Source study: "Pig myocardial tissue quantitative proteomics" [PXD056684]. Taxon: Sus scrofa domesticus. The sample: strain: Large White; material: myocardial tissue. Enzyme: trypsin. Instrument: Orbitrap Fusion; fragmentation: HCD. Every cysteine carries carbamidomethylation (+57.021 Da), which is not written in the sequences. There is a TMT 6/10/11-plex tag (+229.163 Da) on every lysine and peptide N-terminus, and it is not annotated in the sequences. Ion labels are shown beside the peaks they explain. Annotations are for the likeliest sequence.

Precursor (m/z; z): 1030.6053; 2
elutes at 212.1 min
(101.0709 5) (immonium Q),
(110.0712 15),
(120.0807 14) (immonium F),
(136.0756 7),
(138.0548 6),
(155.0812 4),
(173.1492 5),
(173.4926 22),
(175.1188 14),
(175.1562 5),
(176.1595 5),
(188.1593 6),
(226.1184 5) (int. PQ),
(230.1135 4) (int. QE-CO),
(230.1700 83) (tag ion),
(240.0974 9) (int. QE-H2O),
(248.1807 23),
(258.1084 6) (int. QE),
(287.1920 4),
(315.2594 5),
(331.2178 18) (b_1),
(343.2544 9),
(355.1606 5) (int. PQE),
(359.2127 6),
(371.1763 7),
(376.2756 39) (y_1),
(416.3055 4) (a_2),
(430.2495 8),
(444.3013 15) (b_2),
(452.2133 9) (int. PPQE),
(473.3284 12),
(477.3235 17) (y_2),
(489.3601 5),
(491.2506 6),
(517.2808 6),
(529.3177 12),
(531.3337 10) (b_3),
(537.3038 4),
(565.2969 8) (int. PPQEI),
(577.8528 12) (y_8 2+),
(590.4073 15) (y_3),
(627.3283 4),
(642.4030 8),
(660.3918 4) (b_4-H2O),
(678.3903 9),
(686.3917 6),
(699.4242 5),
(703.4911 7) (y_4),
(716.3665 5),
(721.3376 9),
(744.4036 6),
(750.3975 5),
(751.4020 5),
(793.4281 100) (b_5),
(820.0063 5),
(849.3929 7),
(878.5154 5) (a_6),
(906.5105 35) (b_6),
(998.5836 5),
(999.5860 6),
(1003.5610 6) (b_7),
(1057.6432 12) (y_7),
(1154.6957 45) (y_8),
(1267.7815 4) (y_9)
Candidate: TISFDIPPQEILTK 99%
Mods: only the fixed ones
Molecular formula: C90[13C]8H160N18[15N]2O27
Calculated monoisotopic mass: 2059.1971 Da
Precursor mass error: -0.5 ppm
Bond coverage: 10 of 13
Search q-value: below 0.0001